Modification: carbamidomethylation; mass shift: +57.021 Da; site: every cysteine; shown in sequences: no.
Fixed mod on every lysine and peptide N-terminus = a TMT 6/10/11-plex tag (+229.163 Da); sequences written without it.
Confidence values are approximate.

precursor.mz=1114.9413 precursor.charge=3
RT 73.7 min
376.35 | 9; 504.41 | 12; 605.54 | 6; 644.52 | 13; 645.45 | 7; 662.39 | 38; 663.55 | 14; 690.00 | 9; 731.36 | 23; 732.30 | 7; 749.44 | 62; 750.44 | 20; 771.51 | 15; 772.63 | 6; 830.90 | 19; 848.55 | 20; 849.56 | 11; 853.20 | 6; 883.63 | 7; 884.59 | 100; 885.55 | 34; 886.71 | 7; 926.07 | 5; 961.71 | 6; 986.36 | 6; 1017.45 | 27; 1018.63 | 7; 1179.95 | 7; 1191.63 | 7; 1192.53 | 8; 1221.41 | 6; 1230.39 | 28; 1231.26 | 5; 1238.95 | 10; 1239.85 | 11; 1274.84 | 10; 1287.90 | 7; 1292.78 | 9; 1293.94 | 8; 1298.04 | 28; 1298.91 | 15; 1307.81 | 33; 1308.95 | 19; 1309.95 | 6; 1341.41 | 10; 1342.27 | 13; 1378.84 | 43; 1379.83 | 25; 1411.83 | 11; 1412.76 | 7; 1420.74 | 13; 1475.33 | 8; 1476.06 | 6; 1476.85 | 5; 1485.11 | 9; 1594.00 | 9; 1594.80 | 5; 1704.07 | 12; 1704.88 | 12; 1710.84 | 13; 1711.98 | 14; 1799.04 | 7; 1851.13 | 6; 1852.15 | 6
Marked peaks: y1+ +K = 376.35, y2+ +Q = 504.41, y3+ +T = 605.54, y4+ +G = 662.39, y5+ +S = 749.44, y6+ +V = 848.55, y7+ +L = 961.71, y10+ +EDS = 1292.78, y21++ = 1230.39, b5+ = 771.51, b6+ +L = 884.59, b10+ = 1307.81, b11+ +A = 1378.84, b11++ = 690.00, b14+ +PDI = 1704.07, b15+ +F = 1851.13, b20++ = 1191.63, b22++ +LV = 1298.04, b23++ +S = 1341.41, b25++ +GT = 1420.74, y4-H2O+ = 644.52, y21-H2O++ = 1221.41, b26-H2O++ = 1475.33, y4+ isotope = 663.55, y5+ isotope = 750.44, b5+ isotope = 772.63, y6+ isotope = 849.56, b6+ isotope = 885.55, y10+ isotope = 1293.94, b10+ isotope = 1308.95, b11+ isotope = 1379.83, b14+ isotope = 1704.88, b15+ isotope = 1852.15
Putative peptide: LALEDLPPTQAPDIFTVEDSLVSGTQK (prob. 99%)
Mods: only the fixed ones | Formula: C144[13C]8H246N32[15N]2O49 | Precursor mass error: +0.3 ppm | Bonds covered: 14 of 26 | Source protein: Protein translocase subunit SecA (PCAL00307_LOCUS9786, A0A7S4E7C7) | Residues: 874-900 | Taxon: Pelagomonas calceolata | Neutral mass: 3341.802 Da

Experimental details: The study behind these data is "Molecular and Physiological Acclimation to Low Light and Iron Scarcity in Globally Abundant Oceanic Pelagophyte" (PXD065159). The sample was taken from Pelagomonas calceolata. Experimental condition: strain: CCMP1756; material: cells; medium: Aquil synthetic seawater; mixed conditions: iron replete, deplete and resupply at high and low light, day and night, plus pooled reference; fraction: 9. Cleaved with trypsin. The spectra come from LTQ Orbitrap Velos, and fragmentation was by CID. MS2 resolution: low (0.5 m/z tolerance).